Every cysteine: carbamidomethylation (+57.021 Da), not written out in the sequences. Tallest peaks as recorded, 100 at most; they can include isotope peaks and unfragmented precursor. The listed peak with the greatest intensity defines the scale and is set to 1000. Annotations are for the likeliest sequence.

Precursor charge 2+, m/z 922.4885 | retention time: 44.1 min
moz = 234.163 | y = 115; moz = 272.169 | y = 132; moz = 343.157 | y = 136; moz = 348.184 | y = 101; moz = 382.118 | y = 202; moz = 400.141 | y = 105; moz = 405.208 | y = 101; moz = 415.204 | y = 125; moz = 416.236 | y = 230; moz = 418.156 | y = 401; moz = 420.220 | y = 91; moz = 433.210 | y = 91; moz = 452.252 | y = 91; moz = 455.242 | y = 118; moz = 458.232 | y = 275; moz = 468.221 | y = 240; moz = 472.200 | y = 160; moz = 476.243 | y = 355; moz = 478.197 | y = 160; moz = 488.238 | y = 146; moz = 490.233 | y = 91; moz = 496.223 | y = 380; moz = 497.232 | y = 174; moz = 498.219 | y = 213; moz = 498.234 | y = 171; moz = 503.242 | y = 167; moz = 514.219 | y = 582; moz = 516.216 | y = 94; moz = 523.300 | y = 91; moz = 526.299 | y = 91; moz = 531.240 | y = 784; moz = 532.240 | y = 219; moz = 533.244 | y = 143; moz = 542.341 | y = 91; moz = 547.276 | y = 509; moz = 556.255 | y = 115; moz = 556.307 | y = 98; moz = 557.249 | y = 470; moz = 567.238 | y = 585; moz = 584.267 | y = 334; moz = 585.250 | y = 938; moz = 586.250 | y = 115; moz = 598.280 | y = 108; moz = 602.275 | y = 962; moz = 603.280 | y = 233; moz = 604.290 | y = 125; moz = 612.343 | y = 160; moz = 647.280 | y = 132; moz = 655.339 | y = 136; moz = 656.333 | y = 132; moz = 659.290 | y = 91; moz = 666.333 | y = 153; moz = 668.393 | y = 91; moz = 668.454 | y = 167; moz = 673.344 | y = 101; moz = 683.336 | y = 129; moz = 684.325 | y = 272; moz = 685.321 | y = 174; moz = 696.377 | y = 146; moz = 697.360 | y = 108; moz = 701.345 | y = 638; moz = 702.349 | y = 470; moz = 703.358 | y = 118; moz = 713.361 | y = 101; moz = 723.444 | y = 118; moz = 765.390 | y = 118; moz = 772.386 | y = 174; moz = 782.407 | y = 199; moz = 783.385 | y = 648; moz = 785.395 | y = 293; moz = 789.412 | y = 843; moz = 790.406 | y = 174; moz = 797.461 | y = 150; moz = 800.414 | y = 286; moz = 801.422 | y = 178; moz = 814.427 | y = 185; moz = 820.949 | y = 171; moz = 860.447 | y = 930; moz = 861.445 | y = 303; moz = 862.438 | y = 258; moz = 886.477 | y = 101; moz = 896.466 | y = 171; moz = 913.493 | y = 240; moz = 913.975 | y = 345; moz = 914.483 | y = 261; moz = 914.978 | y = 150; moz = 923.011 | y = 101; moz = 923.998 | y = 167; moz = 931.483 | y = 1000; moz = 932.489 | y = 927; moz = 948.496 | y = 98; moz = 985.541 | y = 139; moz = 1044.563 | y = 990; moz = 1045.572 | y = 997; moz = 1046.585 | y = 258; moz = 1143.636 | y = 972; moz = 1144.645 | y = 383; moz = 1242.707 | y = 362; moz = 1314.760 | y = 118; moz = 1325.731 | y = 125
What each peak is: 348.184 y4, 405.208 y5, 476.243 y6, 547.276 y7, 789.412 y9, 860.447 y10, 931.483 y11, 1044.563 y12, 1143.636 y13, 1242.707 y14, 418.156 b4, 531.240 b5, 602.275 b6, 701.345 b7, 800.414 b8, 913.493 b9, 458.232 y6-H2O, 772.386 y9-NH3, 400.141 b4-H2O, 514.219 b5-NH3, 584.267 b6-H2O, 585.250 b6-NH3, 683.336 b7-H2O, 684.325 b7-NH3, 782.407 b8-H2O, 783.385 b8-NH3, 896.466 b9-NH3, 503.242 a5, 913.975 precursor-NH3 2+, 532.240 b5 isotope, 533.244 b5 2nd isotope, 586.250 b6-NH3 isotope, 603.280 b6 isotope, 702.349 b7 isotope, 703.358 b7 2nd isotope, 801.422 b8 isotope, 861.445 y10 isotope, 914.483 precursor-NH3 2+ isotope, 914.978 precursor-NH3 2+ 2nd isotope, 932.489 y11 isotope, 1045.572 y12 isotope, 1144.645 y13 isotope
Best candidate: STDNLAVVLAAELAAGGGSK
Assignment confidence: 99%
Calculated mass: 1842.9687 Da | Matched intensity: 67%

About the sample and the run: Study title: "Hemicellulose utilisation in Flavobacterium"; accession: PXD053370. Sample source (organism): Flavobacterium sp. F52. Experimental condition: strain: DSM2064 (UW101); material: whole cells; medium: minimal A medium with xyloglucan. The digestion used trypsin. Analysis was carried out on Orbitrap Fusion.